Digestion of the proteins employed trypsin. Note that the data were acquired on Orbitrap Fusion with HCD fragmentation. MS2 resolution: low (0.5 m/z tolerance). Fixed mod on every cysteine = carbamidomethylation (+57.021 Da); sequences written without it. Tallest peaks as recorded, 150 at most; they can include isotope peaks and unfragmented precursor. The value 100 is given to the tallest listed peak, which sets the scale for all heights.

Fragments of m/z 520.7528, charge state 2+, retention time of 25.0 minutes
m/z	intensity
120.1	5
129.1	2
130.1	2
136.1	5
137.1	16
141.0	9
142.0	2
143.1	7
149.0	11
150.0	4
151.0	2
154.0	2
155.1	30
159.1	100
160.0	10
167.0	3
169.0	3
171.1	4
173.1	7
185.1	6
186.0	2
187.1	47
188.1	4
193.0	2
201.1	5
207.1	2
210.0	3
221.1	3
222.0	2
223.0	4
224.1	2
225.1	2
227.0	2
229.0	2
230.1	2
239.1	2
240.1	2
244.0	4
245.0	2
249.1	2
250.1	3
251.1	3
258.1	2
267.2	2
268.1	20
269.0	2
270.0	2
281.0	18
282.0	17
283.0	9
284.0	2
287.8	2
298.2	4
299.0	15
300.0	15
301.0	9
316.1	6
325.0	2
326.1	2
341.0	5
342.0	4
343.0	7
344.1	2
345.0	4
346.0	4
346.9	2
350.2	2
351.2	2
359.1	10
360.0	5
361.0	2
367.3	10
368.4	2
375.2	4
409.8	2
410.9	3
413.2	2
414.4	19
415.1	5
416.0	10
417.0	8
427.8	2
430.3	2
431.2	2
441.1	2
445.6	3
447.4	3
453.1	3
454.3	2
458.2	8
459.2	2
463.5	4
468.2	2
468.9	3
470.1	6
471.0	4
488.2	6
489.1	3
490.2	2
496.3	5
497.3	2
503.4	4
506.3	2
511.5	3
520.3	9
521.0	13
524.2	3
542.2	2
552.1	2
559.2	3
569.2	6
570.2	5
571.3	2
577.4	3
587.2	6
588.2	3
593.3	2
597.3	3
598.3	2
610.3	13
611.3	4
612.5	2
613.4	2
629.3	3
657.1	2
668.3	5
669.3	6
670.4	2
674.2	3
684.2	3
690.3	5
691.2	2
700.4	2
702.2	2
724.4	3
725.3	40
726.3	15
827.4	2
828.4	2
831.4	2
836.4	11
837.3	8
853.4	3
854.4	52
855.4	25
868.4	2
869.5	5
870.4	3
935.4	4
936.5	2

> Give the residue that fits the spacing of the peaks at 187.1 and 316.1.
The spacing comes out at 129.0. That corresponds to glutamate (E), residue mass 129.0.

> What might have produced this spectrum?
DAEDNEVIK[+8.0142] 99%

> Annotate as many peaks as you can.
{"137.1": "y1-H2O", "155.1": "y1", "159.1": "a2", "169.0": "b2-H2O", "187.1": "b2", "250.1": "y2-H2O", "251.1": "y2-NH3", "268.1": "y2", "298.2": "b3-H2O", "299.0": "b3-NH3", "316.1": "b3", "367.3": "y3", "368.4": "y3 M+1", "496.3": "y4", "497.3": "y4 M+1", "610.3": "y5", "611.3": "y5 M+1", "657.1": "b6-NH3", "674.2": "b6", "725.3": "y6", "726.3": "y6 M+1", "836.4": "y7-H2O", "854.4": "y7", "855.4": "y7 M+1", "868.4": "b8-H2O"}

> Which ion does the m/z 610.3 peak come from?
The identity of the m/z 610.3 peak is y5: the last 5 residues (NEVIK), charge 1+.

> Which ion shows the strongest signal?
The peak at m/z 159.1 comes from a2, that is, the first 2 residues (DA), charge 1+, minus CO.